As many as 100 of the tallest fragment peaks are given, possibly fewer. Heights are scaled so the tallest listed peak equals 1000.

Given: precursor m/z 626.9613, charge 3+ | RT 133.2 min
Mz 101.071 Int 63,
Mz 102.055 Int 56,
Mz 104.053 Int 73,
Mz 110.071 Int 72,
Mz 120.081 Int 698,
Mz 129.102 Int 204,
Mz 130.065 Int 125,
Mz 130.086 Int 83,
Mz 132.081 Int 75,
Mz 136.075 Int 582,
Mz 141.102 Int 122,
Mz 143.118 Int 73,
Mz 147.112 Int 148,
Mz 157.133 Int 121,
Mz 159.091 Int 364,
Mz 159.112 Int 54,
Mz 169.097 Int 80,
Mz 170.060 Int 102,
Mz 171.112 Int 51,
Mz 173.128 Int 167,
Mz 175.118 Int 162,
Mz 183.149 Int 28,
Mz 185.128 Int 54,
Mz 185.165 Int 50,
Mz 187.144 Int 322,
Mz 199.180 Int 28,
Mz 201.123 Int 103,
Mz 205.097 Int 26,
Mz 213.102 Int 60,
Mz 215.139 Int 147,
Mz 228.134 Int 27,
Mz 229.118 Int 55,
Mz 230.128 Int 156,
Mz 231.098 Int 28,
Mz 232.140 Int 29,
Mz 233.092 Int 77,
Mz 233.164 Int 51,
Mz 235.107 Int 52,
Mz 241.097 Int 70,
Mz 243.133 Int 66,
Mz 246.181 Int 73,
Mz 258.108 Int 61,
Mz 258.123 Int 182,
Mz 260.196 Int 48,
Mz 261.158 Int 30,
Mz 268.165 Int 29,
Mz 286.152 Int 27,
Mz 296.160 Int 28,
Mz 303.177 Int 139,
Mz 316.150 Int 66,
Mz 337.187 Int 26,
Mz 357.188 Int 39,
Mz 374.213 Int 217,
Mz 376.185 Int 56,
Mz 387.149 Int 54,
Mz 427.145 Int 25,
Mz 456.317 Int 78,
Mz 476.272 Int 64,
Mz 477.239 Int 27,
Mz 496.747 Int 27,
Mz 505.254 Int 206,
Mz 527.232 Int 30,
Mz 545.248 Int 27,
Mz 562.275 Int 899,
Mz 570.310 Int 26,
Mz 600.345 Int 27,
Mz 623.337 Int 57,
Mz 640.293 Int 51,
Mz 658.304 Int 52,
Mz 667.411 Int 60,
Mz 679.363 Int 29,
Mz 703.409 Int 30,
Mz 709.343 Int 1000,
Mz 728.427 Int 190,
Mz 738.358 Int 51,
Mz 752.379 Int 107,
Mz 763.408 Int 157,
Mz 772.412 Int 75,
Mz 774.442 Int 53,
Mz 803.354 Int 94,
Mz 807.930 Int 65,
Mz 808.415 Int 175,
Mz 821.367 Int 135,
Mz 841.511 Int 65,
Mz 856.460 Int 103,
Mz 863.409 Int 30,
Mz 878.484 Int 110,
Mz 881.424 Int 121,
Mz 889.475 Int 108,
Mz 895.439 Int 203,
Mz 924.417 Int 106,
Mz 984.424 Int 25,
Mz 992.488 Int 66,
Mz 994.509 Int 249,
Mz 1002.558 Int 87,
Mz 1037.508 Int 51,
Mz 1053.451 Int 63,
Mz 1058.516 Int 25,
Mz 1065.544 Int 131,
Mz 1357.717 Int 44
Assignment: TLQEEGYYSVFGMAGAR
Confidence: 0.99
Mods: none; Chemical formula: C83H123N21O27S; Calculated mass: 1877.8618 Da; Share of listed intensity explained: 49%; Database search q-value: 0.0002; Precursor neutral mass: 1877.862 Da; Order not shown by the fragments: T1-L2, Q3-G6, G15-A16
Matched peaks:
y1 175.12
y3 303.18
y4 374.21
y5 505.25
y6 562.28
y7 709.34
y8 808.42
y9 895.44
y10 1058.52
b2 215.14
b6 658.30
b7 821.37
b8 984.42
y3-NH3 286.15
y4-NH3 357.19
y6-NH3 545.25
b6-H2O 640.29
b7-H2O 803.35
b9-H2O 1053.45
a2 187.14
FG internal 205.10
QE internal 258.11
QEE internal 387.15
immonium Q 101.07
immonium E 102.06
immonium M 104.05
immonium F 120.08
immonium Y 136.08

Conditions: Recorded for this sample: organism: microbial mat metagenome (Epsilon- and Gammaproteobacteria); material: filamentous microbial biofilm; setting: shallow-water marine gas vent, about 3 m depth; extract: total protein, Laemmli buffer and urea, in-gel trypsin digest; method: label-free nanoLC-MS/MS, C18, Q Exactive HF, data-dependent acquisition. Proteolysis was carried out with trypsin.